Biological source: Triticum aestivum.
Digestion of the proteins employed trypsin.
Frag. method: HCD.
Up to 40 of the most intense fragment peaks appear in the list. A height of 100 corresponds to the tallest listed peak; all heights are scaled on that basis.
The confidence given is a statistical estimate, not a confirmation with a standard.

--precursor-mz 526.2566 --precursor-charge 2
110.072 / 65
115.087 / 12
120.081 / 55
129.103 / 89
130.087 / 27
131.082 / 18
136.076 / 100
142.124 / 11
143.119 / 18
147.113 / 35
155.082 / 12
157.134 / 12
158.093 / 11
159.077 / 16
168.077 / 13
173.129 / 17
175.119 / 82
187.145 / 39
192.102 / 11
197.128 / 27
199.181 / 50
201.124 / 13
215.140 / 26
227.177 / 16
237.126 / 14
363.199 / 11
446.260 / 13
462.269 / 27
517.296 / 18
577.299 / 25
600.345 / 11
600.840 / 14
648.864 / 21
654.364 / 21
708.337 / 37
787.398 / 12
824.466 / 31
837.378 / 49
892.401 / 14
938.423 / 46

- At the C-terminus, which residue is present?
  The residue is arginine (R).

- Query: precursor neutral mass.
  1050.499 Da, from (m/z − 1.00728) × 2.

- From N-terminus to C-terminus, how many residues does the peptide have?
  It has 9 residues.

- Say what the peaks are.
  175.119: y1+ +R, 363.199: y3+ +TS, 462.269: y4+ +V, 577.299: y5+ +D, 708.337: y6+ +M, 837.378: y7+ +E, 938.423: y8+ +T, 215.140: b2+ +IT, 158.093: y1-NH3+, 197.128: b2-H2O+, 187.145: a2+

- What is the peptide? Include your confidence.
  ITEMDVTSR
Est. probability: 99%
Also possible: n/a

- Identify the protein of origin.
  Coatomer subunit gamma (CFC21_058308, A0A9R1GMP3), residues 290 to 298 (other genes whose proteins hold it: 3).

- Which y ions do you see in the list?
  y1, y3, y4, y5, y6, y7 and y8.